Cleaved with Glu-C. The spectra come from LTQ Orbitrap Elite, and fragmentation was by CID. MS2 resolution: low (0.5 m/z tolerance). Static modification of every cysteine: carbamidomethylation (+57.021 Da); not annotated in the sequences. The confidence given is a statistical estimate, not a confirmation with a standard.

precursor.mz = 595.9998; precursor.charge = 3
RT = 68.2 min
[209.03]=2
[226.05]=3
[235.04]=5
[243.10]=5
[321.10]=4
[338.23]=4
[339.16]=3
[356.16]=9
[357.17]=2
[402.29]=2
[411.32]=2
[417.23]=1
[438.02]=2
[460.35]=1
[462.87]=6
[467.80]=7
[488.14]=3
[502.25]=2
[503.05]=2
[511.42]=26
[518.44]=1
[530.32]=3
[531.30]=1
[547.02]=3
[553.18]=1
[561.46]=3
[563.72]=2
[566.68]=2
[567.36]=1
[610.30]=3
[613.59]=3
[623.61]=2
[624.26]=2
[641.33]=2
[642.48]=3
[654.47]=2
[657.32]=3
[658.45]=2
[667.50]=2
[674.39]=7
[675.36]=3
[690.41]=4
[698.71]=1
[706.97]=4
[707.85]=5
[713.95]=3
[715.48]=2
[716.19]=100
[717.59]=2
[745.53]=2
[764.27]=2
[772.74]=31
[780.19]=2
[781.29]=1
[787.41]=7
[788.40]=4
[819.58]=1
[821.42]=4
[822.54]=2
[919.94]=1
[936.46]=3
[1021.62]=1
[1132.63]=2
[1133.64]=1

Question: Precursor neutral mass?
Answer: Multiplying (m/z − 1.00728) by 3 gives a neutral mass of 1784.978 Da.

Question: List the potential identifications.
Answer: NKIPSNPVDYKLLRE
Match confidence: 99%

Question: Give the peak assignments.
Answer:
716.19: y12++
772.74: y13++
356.16: b3+
243.10: b2+
821.42: y6+
338.23: b3-H2O+
530.32: y4+
226.05: b2-NH3+
936.46: y7+
822.54: y6+ M+1
411.32: y6++
1132.63: y9+
667.50: y11++
357.17: b3+ M+1
531.30: y4+ M+1
1133.64: y9+ M+1

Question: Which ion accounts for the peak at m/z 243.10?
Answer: That's b2+ at m/z 243.10, in other words the first 2 residues (NK), charge 1+.

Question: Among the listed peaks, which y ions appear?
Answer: y4, y6, y7, y9, y11, y12 and y13.